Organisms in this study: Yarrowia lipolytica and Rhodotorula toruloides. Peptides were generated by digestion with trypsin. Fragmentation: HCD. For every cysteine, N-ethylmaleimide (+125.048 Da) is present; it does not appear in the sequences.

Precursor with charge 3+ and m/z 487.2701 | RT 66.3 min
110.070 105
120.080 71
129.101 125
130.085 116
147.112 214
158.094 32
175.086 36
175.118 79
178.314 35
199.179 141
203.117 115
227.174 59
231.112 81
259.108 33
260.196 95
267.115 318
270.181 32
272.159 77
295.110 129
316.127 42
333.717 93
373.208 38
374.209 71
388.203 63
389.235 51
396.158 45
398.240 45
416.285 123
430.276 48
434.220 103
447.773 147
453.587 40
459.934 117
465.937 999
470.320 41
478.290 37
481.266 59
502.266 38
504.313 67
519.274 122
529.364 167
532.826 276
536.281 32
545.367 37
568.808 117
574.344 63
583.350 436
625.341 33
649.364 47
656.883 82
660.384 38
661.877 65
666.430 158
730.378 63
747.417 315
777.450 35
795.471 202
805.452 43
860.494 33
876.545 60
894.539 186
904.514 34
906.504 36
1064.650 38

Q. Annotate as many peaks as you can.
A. y1 +K 147.112; y2 +I 260.196; y4 +GV 416.285; y5 +L 529.364; y6 +H 666.430; y6^2 333.717; y7 +E 795.471; y7^2 398.240; y8 +V 894.539; y8^2 447.773; y9^2 +L 504.313; y10 +G 1064.650; y10^2 532.826; y11^2 +T 583.350; y12^2 +F 656.883; b2 +M[Oxidation]F 295.110; b3 +T 396.158; y1-H2O 129.101; y1-NH3 130.085; y7-H2O^2 389.235; y11-H2O^2 574.344; b2-CH4SO 231.112; b5-CH4SO 502.266; b7-CH4SO 730.378; a2 267.115; parent-CH4SO^3 465.937; parent-H2O^3 481.266; GLV internal 270.181; TGL internal 272.159; imm(H) 110.070; imm(F) 120.080

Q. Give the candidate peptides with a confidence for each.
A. M[Oxidation]FTGLVEHLGVIK
Probability correct: 0.99

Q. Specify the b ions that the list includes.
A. b2 and b3.